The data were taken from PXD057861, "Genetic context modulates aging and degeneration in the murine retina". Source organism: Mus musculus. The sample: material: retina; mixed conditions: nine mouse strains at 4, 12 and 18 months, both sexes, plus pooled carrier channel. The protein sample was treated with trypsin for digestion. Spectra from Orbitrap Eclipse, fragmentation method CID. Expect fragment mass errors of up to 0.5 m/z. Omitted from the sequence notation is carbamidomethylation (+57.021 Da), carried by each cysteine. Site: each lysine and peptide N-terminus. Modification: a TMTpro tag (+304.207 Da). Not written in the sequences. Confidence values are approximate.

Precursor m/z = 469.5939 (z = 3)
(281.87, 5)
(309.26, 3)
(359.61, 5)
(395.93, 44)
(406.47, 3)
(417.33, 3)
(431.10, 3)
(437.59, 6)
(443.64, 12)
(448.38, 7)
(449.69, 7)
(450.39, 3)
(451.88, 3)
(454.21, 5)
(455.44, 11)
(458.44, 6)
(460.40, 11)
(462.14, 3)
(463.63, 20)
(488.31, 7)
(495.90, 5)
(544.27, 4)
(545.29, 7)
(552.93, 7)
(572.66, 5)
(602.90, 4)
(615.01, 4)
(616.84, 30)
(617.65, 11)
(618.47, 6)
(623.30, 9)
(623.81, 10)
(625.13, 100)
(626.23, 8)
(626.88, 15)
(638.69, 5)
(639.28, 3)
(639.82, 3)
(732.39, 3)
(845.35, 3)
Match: TRIDEANQR
Confidence: 99%
Other possibilities: -
Modified residues: only the fixed ones
Chemical formula: C51[13C]7H100N18[15N]2O20
Error: +0.0 ppm
Matched intensity: 34%
Bonds covered: 8 of 8
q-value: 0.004
Protein match: Synaptosomal-associated protein 25 (Snap25, P60879)
Protein positions: 190-198
Measured neutral mass: 1405.760 Da
Assigned peaks: {"309.26": "y5++", "395.93": "b4++", "406.47": "b1+", "417.33": "y3+", "460.40": "b5++", "463.63": "precursor-H2O+++", "488.31": "y4+", "495.90": "b6++", "552.93": "b7++", "616.84": "b8++", "732.39": "y6+", "845.35": "y7+"}